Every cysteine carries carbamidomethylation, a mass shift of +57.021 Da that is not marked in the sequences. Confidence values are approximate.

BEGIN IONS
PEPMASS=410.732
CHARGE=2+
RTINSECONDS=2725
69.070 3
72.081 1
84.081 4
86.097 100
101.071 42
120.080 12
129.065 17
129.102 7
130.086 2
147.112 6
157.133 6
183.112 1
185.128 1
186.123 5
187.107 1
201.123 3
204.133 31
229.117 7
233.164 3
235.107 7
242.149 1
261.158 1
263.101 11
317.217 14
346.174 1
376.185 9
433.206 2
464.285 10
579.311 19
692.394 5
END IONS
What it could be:
1) GAIDFLGK (99%)
Molecular formula: C38H61N9O11; Calculated mass: 819.4491 Da; Explained intensity: 98%; Protein: Uncharacterized protein (PTTT1_LOCUS10776, A0A8J9S4S7); Location: 127-134; Taxon: Phaeodactylum tricornutum; Neutral mass: 819.449 Da; Stretches of unproven order: G1-A2
Peak labels: imm. L/I (86.097), a2 (101.071), y2 (204.133), y5 (579.311), b2 (129.065), y3 (317.217), imm. F (120.080), DF internal (263.101), y4 (464.285), IDF internal (376.185), y1-H2O (129.102), ID internal (229.117), DF-CO internal (235.107), AI-CO internal (157.133), y1 (147.112), y2-H2O (186.123), y6 (692.394), imm. K-NH3 (84.081), ID-CO internal (201.123), FL-CO internal (233.164), y1-NH3 (130.086), DFLG internal (433.206), FL internal (261.158), y2-NH3 (187.107), AI internal (185.128), b3 (242.149)

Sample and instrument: The sample was sourced from Phaeodactylum tricornutum. Sample details: material: cells. Digestion protease: trypsin. The data come from Q Exactive Plus.